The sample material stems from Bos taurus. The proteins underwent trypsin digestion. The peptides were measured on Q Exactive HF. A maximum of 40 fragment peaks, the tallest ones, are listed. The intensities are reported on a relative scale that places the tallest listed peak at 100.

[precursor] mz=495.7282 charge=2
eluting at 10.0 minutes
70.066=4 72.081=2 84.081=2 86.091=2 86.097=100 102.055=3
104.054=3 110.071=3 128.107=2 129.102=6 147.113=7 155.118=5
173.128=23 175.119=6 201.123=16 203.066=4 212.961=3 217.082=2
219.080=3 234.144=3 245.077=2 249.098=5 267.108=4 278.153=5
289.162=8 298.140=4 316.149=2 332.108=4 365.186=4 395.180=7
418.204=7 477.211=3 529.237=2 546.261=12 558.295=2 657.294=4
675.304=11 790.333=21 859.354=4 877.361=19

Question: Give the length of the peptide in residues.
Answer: It contains 8 residues.

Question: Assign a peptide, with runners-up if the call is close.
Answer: LSDEQENR - confident, 99%

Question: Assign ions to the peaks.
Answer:
m/z 86.10: L/I immonium
m/z 102.06: E immonium
m/z 173.13: a2
m/z 175.12: y1
m/z 201.12: b2
m/z 203.07: int. SD
m/z 217.08: int. DE-CO
m/z 245.08: int. DE
m/z 289.16: y2
m/z 298.14: b3-H2O
m/z 316.15: b3
m/z 332.11: int. SDE
m/z 418.20: y3
m/z 529.24: y4-NH3
m/z 546.26: y4
m/z 657.29: y5-H2O
m/z 675.30: y5
m/z 790.33: y6
m/z 859.35: y7-H2O
m/z 877.36: y7